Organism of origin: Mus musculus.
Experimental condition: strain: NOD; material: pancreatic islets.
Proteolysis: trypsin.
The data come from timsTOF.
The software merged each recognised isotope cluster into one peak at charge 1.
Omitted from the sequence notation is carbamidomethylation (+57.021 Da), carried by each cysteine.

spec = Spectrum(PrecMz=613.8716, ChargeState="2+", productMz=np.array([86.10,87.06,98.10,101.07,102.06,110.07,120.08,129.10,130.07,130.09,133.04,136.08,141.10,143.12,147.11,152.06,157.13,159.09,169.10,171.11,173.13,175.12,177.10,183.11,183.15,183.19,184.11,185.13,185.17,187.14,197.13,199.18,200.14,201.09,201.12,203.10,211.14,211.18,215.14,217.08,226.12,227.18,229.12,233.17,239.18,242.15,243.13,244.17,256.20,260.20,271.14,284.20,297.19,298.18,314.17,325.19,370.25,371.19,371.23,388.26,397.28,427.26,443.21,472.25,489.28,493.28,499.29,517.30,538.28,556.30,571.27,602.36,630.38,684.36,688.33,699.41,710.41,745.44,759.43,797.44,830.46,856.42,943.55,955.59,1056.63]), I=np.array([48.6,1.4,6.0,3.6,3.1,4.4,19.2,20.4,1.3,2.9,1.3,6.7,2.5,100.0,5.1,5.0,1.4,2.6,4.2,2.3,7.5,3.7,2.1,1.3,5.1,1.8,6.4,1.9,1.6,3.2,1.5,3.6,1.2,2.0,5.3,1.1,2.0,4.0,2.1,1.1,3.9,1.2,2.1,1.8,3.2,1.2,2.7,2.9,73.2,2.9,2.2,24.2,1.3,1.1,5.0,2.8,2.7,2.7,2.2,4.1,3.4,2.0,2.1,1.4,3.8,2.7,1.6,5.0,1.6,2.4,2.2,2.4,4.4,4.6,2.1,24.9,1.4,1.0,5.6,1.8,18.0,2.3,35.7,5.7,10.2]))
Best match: LGLLMPEKVAR - 90%
Mods: none
Precursor mass error: +5.7 ppm
Explained intensity: 60%
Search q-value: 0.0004
Order not shown by the fragments: L1-G2, E7-A10
Ion assignments:
175.12,y1
602.36,y5
699.41,y6
830.46,y7
943.55,y8
1056.63,y9
171.11,b2
284.20,b3
397.28,b4
143.12,a2
256.20,a3
199.18,int LL-28
227.18,int LL
86.10,imm(L/I)
102.06,imm(E)